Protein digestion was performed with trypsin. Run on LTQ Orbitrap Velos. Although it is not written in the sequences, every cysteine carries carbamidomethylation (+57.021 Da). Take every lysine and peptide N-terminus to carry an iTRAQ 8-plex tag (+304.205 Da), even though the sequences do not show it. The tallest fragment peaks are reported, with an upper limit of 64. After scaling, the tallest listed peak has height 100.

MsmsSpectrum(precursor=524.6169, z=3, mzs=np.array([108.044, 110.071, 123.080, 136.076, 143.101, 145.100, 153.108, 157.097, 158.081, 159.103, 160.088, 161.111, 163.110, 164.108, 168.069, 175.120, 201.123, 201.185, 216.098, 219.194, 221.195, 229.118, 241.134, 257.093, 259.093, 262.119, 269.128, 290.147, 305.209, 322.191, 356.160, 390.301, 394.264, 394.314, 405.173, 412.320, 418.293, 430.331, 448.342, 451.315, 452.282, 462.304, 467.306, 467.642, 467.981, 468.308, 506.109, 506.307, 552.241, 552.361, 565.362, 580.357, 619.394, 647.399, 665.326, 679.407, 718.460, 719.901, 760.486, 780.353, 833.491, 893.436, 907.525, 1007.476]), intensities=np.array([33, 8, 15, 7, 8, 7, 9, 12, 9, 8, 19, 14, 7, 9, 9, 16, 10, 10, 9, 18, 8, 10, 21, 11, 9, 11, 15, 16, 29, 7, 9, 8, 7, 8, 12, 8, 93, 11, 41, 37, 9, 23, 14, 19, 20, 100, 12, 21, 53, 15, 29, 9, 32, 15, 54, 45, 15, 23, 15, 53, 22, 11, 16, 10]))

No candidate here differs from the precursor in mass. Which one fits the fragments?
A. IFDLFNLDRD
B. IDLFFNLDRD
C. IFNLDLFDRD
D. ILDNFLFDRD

C = IFNLDLFDRD.

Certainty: 99%
Peak assignments:
| m/z | ion |
|---|---|
| 290.147 | y2 |
| 405.173 | y3 |
| 552.241 | y4 |
| 665.326 | y5 |
| 780.353 | y6 |
| 893.436 | y7 |
| 1007.476 | y8 |
| 418.293 | b1 |
| 565.362 | b2 |
| 679.407 | b3 |
| 907.525 | b5 |
| 719.901 | b9++ |
| 390.301 | a1 |